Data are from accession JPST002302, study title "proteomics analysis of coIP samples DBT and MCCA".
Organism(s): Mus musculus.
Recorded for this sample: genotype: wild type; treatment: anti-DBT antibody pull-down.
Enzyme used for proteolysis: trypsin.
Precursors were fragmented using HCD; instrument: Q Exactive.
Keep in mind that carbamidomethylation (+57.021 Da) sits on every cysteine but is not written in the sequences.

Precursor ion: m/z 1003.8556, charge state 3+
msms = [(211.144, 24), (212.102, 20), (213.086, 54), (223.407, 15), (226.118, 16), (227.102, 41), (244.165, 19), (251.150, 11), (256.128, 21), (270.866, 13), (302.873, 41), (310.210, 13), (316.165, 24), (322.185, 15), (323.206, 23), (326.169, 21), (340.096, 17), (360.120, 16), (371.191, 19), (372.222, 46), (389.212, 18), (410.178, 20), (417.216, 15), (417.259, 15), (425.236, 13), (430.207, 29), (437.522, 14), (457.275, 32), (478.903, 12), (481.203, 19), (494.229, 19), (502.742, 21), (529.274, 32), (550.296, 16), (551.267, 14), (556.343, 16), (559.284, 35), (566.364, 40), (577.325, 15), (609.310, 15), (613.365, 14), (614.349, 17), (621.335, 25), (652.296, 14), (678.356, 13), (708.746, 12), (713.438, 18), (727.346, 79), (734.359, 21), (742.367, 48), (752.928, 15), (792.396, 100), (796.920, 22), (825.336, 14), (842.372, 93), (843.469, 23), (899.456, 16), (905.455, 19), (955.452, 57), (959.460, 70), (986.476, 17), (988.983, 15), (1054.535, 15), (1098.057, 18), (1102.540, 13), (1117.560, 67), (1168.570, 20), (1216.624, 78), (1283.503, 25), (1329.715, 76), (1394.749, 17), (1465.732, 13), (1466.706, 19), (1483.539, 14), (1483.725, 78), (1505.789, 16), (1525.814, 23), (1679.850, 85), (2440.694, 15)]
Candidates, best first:
1. HIADLAGNPDLVLPVPAFNVIN[Deamidated]GGSHAGNK isolated at M+1 0.90
Explained intensity: 59%; Bonds covered: 17 of 29; Protein match: Beta-enolase (Eno3, P21550); Location: 133-162; Measured neutral mass: 3008.545 Da (M+1 peak); Order taken from the database: H1-I2, D4-L5, P9-D10, P14-V15, P16-F18, G23-H26, A27-K30
Identified fragments: internal LP 211.14; internal NP 212.10; internal PD 213.09; b2 251.15; internal VLP 310.21; internal PAF 316.17; b3 322.19; internal PDL 326.17; internal ADLA 371.19; y4 389.21; internal PDLV 425.24; internal PAFN 430.21; b10-NH3++ 494.23; b10++ 502.74; internal PAFNV 529.27; b5 550.30; b11++ 559.28; b6 621.34; b7 678.36; y8 727.35; y15++ 742.37; b8 792.40; y9-NH3 825.34; y9 842.37; y10 955.45; b10-H2O 986.48; y11 1054.54; b11 1117.56; y12 1168.57; b12 1216.62; b13 1329.72; y15-H2O 1465.73; y15-NH3 1466.71; y15 1483.73; b15 1525.81; y17 1679.85